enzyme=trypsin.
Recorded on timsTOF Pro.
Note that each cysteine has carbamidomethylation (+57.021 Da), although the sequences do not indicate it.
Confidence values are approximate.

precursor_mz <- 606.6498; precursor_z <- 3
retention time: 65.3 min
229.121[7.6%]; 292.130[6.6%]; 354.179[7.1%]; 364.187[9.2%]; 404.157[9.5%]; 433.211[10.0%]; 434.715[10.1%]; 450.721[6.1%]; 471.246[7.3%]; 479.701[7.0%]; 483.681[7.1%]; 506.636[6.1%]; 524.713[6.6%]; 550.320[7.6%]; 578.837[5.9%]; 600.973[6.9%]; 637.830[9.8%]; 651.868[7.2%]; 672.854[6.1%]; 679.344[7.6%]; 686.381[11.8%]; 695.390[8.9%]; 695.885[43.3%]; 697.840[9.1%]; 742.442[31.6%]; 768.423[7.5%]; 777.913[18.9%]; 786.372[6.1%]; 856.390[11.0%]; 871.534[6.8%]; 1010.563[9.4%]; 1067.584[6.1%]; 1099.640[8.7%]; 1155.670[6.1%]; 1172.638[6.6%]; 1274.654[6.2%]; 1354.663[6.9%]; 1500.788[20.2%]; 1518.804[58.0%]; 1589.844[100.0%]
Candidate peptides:
  DLAESFGLDKPSGALVAK (prob. 90%)
Mods: none; Cleavages seen: 6 of 17; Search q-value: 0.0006; Neutral mass: 1816.928 Da; Residues the ladder does not order: D1-L2, G7-K10, P11-K18
Assignments: 742.442 [y8] | 1155.670 [y12] | 651.868 [y13^2] | 695.390 [y14^2] | 1518.804 [y15] | 1589.844 [y16] | 229.121 [b2] | 686.381 [y14-H2O^2] | 1500.788 [y15-H2O] | 600.973 [precursor-NH3^3] | 292.130 [SFG internal]